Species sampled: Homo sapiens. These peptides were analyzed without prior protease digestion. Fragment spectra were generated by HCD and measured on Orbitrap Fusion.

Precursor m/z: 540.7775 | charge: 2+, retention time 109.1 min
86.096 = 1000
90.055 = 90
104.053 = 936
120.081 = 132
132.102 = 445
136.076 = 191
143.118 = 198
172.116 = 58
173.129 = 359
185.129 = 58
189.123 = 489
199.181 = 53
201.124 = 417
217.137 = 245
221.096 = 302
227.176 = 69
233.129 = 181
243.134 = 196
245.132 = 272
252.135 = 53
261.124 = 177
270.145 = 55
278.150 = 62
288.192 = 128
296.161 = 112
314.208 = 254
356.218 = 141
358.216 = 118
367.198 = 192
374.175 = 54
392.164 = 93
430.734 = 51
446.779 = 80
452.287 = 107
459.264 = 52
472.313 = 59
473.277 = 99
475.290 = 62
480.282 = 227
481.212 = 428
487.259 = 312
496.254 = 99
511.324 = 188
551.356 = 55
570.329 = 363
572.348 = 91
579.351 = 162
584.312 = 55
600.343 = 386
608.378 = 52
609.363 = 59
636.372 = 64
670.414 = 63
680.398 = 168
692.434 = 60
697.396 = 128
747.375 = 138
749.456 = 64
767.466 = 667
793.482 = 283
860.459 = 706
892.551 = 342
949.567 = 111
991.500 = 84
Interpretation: MLLEIPYMA, probability 99%
Calculated monoisotopic mass: 1079.5395 Da
Intensity explained: 43%
Order not shown by the fragments: M1-L2
Marked peaks:
90.055,y1
221.096,y2
481.212,y4
245.132,b2
358.216,b3
487.259,b4
600.343,b5
697.396,b6
860.459,b7
991.500,b8
217.137,a2
459.264,a4
572.348,a5
356.218,LLE internal
392.164,PYM internal
86.096,immonium L/I
104.053,immonium M
136.076,immonium Y
Likely co-fragmented peptide: SLLPPTALVGL (2+, m/z 540.84): y1 132.102, y2 189.123, b2 201.124, y3 288.192, b3 314.208, y5 472.313, b6 609.363, y7 670.414, b7 680.398, y8 767.466, b8 793.482, b9 892.551, b10 949.567